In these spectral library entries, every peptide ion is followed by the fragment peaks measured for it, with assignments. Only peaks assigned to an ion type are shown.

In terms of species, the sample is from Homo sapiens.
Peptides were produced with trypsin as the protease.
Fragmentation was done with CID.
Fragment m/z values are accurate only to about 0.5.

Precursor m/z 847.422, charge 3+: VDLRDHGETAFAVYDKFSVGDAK
548.02 22 b10++
599.31 16 b5+
621.58 26 b11++
657.17 55 b12++
706.77 32 b13++
719.58 12 b6-NH3+
723.62 23 y7+
724.58 12 y7+ iso1
966.73 18 y9+
967.71 10 y9+ iso1
971.85 16 y18++
983.41 12 b17++
1129.73 32 y10+
1130.71 25 y10+ iso1
1162.35 100 b21++
1228.71 13 y11+
1229.85 9 y11+ iso1
Match confidence: 99%